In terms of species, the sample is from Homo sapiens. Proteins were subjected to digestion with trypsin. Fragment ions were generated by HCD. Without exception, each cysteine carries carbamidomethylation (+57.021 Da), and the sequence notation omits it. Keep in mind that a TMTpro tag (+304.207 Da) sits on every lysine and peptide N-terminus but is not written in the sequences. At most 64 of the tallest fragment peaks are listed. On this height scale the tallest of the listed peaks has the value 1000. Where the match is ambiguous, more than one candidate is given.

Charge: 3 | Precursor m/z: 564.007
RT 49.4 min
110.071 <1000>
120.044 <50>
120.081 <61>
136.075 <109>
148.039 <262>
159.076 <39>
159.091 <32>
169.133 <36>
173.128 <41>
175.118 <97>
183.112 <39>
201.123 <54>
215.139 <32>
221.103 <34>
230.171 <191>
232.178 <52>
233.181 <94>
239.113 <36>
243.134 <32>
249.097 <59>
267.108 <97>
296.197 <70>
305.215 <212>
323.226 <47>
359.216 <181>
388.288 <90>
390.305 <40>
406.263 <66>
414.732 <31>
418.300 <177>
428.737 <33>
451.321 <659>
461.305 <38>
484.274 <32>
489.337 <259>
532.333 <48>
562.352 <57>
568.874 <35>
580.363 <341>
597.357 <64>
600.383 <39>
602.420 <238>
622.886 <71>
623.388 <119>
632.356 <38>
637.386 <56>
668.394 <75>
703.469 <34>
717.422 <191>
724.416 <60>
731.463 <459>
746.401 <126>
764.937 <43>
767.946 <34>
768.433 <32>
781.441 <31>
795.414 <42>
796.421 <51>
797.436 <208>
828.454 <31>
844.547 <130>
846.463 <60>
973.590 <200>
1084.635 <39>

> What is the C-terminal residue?
K, that is, lysine.

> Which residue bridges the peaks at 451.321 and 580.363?
For a gap of 129.042, the match is glutamate (E), with residue mass 129.043.

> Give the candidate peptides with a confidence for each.
LALELEHEK (99%)

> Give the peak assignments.
451.321 y1; 580.363 y2; 717.422 y3; 359.216 y3²⁺; 846.463 y4; 418.300 b1; 489.337 b2; 602.420 b3; 731.463 b4; 844.547 b5; 973.590 b6; 562.352 y2-H2O; 828.454 y4-H2O; 414.732 y4-H2O²⁺; 390.305 a1; 703.469 a4; 215.139 LE-CO internal; 239.113 EH-CO internal; 243.134 LE internal; 249.097 EH-H2O internal; 267.108 EH internal; 110.071 imm H; 305.215 intact tag

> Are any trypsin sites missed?
No missed sites.

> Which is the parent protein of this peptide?
Golgin subfamily A member 3 (GOLGA3, Q08378), residues 1110 to 1118.